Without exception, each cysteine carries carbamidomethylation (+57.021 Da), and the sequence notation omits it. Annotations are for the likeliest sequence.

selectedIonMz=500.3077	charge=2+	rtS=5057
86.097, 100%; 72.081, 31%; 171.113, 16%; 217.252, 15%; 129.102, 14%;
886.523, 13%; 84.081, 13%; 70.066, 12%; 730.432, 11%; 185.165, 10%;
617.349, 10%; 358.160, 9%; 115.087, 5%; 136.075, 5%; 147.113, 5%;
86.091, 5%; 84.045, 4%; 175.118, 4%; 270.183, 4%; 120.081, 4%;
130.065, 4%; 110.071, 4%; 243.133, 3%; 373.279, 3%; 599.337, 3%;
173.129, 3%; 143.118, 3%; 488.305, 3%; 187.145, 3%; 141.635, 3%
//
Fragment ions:
ion	m/z
immonium L/I	86.097
immonium V	72.081
b2	171.113
y1-H2O	129.102
y8	886.523
immonium K-NH3	84.081
y6	730.432
y5	617.349
IEN(deam) internal	358.160
y1	147.113
immonium E-H2O	84.045
b3	270.183
IE internal	243.133
y3	373.279
y5-H2O	599.337
a2	143.118
y4	488.305
Top candidate: IGVIEN(deam)LLK
Est. probability: 0.99
Formula: C46H82N10O14
Monoisotopic mass: 998.6012 Da
Intensity explained: 77%
Bonds covered: 7 of 8
From protein: Phosphoglycerate kinase (pgk, Q8DVV2)
Measured neutral mass: 998.601 Da
Residues whose order the peaks leave open: none

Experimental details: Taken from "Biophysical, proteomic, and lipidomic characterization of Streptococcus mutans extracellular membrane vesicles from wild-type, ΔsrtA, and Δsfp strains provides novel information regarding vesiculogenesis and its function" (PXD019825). Species sampled: Streptococcus mutans serotype C. Enzyme: trypsin. The data come from Q Exactive HF.